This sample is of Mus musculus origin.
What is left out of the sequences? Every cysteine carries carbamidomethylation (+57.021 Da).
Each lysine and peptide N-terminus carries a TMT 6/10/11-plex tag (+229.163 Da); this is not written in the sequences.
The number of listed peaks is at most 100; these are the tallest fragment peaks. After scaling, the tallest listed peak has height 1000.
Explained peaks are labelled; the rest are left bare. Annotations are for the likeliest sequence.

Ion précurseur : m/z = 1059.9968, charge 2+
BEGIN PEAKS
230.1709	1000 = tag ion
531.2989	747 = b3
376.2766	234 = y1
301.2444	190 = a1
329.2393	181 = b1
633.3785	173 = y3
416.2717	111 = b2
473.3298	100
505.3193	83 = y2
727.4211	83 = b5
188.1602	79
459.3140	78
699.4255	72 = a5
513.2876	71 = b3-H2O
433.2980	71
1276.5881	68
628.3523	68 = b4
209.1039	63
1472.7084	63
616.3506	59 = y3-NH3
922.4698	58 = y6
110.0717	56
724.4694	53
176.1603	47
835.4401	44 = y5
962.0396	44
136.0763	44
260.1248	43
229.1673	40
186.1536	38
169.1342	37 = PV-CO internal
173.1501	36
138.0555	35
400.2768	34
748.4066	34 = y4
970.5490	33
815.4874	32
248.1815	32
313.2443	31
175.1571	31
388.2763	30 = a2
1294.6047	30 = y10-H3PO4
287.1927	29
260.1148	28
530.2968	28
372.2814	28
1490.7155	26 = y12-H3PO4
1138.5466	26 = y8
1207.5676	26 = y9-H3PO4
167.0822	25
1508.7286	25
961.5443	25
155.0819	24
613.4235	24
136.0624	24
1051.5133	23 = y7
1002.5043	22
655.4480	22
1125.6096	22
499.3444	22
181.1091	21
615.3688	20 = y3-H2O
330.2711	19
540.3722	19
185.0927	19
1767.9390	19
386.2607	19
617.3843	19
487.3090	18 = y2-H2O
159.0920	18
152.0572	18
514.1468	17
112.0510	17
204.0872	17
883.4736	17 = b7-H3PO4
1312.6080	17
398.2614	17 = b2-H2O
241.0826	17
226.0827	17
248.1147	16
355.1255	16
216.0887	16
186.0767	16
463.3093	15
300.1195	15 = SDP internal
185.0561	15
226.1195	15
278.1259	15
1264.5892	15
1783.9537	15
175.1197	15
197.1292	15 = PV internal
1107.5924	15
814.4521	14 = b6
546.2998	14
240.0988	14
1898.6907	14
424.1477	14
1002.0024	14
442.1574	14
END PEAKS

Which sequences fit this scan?
VSDPVSS[+79.9663]SESSDQEK, probable

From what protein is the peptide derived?
Treacle protein (Tcof1, O08784), residues 78 to 92.

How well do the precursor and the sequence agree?
The m/z should be 1059.9958 in theory, so the error is +0.9 ppm.

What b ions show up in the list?
b1, b2, b3, b4, b5 and b6.

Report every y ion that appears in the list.
y1, y2, y3, y4, y5, y6, y7 and y8.